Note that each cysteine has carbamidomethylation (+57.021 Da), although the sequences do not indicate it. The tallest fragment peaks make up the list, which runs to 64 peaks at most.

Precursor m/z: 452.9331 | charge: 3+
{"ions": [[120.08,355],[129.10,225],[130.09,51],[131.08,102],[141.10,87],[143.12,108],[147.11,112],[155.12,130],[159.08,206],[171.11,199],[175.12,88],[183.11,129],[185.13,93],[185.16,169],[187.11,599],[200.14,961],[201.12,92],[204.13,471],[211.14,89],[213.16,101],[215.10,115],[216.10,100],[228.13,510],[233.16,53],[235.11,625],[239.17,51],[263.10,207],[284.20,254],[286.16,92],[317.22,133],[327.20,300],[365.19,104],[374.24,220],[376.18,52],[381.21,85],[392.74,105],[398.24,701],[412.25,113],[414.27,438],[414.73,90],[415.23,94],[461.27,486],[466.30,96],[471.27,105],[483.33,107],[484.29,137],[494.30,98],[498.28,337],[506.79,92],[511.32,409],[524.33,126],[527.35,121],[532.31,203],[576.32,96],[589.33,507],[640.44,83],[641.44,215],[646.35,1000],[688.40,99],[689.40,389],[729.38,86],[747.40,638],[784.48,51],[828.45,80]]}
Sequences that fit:
  NIVAIVTGGASGLGK (prob. 99%)
Modifications: none; Theoretical neutral mass: 1355.7773 Da; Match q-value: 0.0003; Neutral mass: 1355.777 Da
Assigned peaks: 646.35 = y8, 200.14 = a2, 398.24 = b4, 747.40 = y9, 187.11 = y2-NH3, 228.13 = b2, 589.33 = y7, 461.27 = y5, 204.13 = y2, 511.32 = b5, 327.20 = b3, 284.20 = int. IVA, 129.10 = y1-H2O, 374.24 = y4, 159.08 = int. TG, 532.31 = y6, 171.11 = int. VA, 185.16 = int. IV-CO, 317.22 = y3, 183.11 = int. VT-H2O, 147.11 = y1, 143.12 = int. VA-CO, 483.33 = a5, 471.27 = y11-H2O++, 365.19 = y9-H2O++, 131.08 = int. TG-CO, 213.16 = int. IV, 216.10 = int. TGG, 494.30 = b5-NH3, 415.23 = y10-NH3++, 185.13 = int. AI, 286.16 = y7-H2O++, 506.79 = y12-H2O++, 201.12 = int. VT, 414.73 = y10-H2O++, 729.38 = y9-H2O, 381.21 = b4-NH3, 828.45 = y10-H2O, 130.09 = y1-NH3

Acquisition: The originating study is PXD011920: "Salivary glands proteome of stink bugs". Sample details: material: salivary glands (mature females); extract: soluble protein, trypsin digest. Proteolysis was carried out with trypsin. Spectrometer: Q Exactive Plus.